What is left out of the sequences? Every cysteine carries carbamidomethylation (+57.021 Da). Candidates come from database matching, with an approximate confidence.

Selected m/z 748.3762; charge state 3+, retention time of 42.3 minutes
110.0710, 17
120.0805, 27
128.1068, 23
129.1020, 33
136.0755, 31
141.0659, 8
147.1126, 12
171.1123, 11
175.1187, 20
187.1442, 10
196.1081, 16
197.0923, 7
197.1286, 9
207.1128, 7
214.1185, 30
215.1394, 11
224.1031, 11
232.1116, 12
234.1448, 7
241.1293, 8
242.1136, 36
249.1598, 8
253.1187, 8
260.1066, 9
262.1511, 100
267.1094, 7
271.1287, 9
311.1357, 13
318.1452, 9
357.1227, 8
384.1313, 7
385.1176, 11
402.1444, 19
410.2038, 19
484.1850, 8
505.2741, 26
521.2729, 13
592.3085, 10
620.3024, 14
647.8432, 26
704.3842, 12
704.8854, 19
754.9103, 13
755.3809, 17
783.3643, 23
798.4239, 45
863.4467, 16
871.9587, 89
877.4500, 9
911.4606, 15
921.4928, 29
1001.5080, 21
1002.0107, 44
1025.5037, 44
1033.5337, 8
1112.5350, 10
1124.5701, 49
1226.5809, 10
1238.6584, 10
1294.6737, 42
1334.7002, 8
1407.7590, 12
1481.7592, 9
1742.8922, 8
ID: [Delta:H(2)C(2)]-NTCVFSTLGIVNKYDKDSR
Conf.: 80%
Close rivals: none
Assigned peaks: 120.0805 -> F immonium; 136.0755 -> Y immonium; 141.0659 -> b1+; 171.1123 -> int. LG; 175.1187 -> y1+; 187.1442 -> int. TL-CO; 197.1286 -> int. TL-H2O; 214.1185 -> a2+; 215.1394 -> int. TL; 224.1031 -> b2-H2O+; 232.1116 -> int. CV-CO; 242.1136 -> b2+; 260.1066 -> int. CV; 262.1511 -> y2+; 384.1313 -> b3-H2O+; 385.1176 -> b3-NH3+; 402.1444 -> b3+; 484.1850 -> b4-NH3+; 505.2741 -> y4+; 620.3024 -> y5+; 647.8432 -> y11++; 704.3842 -> y12++; 704.8854 -> y12++ isotope; 754.9103 -> y13++; 783.3643 -> y6+; 798.4239 -> y14++; 863.4467 -> y15-NH3++; 871.9587 -> y15++; 911.4606 -> y7+; 921.4928 -> y16++; 1001.5080 -> y17++; 1002.0107 -> y17++ isotope; 1025.5037 -> y8+; 1124.5701 -> y9+; 1294.6737 -> y11+; 1407.7590 -> y12+

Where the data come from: The sample originates from Prevotella intermedia ATCC 25611 = DSM 20706. Sample conditions: strain: ATCC 25611; medium: brain-heart infusion and tryptic soy broth with hemin, vitamin K and cysteine; time: 24 h growth. Protease used: trypsin. Measurements were performed with Orbitrap Fusion Lumos as the instrument.